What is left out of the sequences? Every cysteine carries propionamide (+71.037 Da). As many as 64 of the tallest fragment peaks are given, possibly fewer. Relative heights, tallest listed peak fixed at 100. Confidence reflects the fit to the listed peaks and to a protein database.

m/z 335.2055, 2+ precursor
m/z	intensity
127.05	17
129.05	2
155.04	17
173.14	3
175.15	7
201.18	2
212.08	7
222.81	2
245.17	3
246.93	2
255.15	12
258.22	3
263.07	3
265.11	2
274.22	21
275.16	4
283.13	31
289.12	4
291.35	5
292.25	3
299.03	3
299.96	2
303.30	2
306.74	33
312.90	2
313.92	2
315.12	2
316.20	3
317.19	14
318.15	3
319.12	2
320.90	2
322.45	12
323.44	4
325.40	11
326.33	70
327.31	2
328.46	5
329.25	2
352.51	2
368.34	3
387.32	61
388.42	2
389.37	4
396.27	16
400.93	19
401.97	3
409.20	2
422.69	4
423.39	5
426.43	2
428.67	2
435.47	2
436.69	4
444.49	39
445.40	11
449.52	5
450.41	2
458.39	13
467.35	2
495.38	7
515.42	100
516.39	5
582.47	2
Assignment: GPGALVR
Reliability: firm, 99%
Next best: none in contention
Mods: none
Theoretical neutral mass: 668.3970 Da
Precursor mass error: -0.8 ppm
Share of listed intensity explained: 65%
Backbone bonds with an ion: 6 of 6
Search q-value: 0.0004
Precursor neutral mass: 668.396 Da
Fragment ions:
y1 +R	175.15
y2 +V	274.22
y3 +L	387.32
y4 +A	458.39
y5 +G	515.42
y6++ +P	306.74
b2 +GP	155.04
b3 +G	212.08
b4 +A	283.13
b5 +L	396.27
b6 +V	495.38
a2	127.05
a4	255.15
prec-H2O++	326.33
y3 iso1	388.42
y5 iso1	516.39

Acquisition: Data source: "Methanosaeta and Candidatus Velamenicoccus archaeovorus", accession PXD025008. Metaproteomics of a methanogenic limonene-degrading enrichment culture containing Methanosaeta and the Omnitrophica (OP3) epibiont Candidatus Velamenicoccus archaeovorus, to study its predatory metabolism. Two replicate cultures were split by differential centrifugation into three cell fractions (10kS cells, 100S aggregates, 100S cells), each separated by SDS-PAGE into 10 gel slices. Experimental condition: run type: fraction series; organism: Methanosaeta and Candidatus Velamenicoccus archaeovorus (enrichment culture); material: cells; medium: methanogenic medium with limonene as carbon source; extract: 10 000 S pellet (10kS cells); fraction: gel slice 02. The protein sample was treated with trypsin for digestion. Setup: LTQ Orbitrap Velos, CID. Fragment masses are of low resolution, good to about 0.5 m/z.